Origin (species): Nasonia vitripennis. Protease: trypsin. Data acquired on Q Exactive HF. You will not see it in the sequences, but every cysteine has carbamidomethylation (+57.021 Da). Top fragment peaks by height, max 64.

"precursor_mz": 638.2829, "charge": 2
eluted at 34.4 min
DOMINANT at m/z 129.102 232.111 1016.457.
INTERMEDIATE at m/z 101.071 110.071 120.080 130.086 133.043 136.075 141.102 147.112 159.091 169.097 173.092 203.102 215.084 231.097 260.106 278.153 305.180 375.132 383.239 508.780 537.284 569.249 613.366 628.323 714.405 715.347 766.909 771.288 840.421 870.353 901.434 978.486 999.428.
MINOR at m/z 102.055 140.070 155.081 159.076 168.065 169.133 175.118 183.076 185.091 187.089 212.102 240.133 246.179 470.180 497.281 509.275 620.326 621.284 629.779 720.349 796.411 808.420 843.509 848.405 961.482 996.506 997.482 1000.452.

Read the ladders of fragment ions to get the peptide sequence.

For precursor m/z 638.2829 and charge 2+: neutral mass 1274.551 Da.

y ladder (C-terminus first), start = water + proton (19.018):
y1 147.112: +128.094 = K
y2 246.179: +99.067 = V
y3 383.239: +137.060 = H
y4 497.281: +114.042 = N
y5 628.323: +131.042 = M
y6 715.347: +87.024 = S
y7 901.434: +186.087 = W
y8 1016.457: +115.023 = D
Delta (MH+ - last y): 259.10 = possibly C(+57.02) + V, or M + Q

The b-ion series, read from the N-terminus, with a start of 1.007 (one proton):
b2 260.106: +259.099 = possibly C(+57.02) + V, or M + Q
b3 375.132: +115.026 = D

The steps fix {259.099}DWSMNHVK, where a mass stands for residues that they leave open.

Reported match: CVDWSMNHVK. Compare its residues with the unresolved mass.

259.099 Da is C(+57.02)V, whose residues add up to 259.099.
Its calculated mass is 1274.554 Da, and the precursor gives 1274.551.

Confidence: 99%
Assignments:
110.071: immonium H
129.102: y1-H2O
130.086: y1-NH3
133.043: a1
147.112: y1
159.091: immonium W
232.111: a2
246.179: y2
260.106: b2
375.132: b3
383.239: y3
470.180: int(SMNH)
497.281: y4
628.323: y5
715.347: y6
901.434: y7
999.428: y8-NH3
1016.457: y8